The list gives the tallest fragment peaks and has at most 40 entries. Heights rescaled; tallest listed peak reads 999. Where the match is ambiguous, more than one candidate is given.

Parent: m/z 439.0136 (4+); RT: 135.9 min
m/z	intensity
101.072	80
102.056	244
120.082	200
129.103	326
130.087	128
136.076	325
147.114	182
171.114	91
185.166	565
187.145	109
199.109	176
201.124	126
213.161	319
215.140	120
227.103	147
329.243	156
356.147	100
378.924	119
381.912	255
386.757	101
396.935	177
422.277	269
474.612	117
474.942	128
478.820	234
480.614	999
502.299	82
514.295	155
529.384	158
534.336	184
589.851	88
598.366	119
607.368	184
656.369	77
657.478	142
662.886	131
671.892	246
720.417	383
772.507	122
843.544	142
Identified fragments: 147.114 -> y1, 529.384 -> y4, 657.478 -> y5, 329.243 -> y5²⁺, 772.507 -> y6, 386.757 -> y6²⁺, 843.544 -> y7, 422.277 -> y7²⁺, 478.820 -> y8²⁺, 607.368 -> y10²⁺, 671.892 -> y11²⁺, 720.417 -> y12²⁺, 480.614 -> y12³⁺, 514.295 -> y13³⁺, 213.161 -> b2, 129.103 -> y1-H2O, 130.087 -> y1-NH3, 534.336 -> y9-NH3²⁺, 598.366 -> y10-H2O²⁺, 662.886 -> y11-H2O²⁺, 185.166 -> a2, 171.114 -> int(TP-CO), 187.145 -> int(LT-CO), 199.109 -> int(TP), 215.140 -> int(LT), 227.103 -> int(PE), 356.147 -> int(PEE), 101.072 -> imm Q, 102.056 -> imm E
Peptide candidates:
1. VLTPEEQLADKLRLK: 99%
Modified residues: none
Formula: C78H137N21O24
Error: +6.1 ppm
Intensity explained: 79%
Cleavages seen: 10 of 14
Measured neutral mass: 1752.025 Da
Residues whose order the peaks leave open: V1-L2, E6-Q7, L12-L14

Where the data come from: Organism(s): Homo sapiens. Sample conditions: material: colorectal tissue, microdissected cells (FFPE); clinical group: adenoma. Enzyme: trypsin. MS/MS fragmentation: HCD.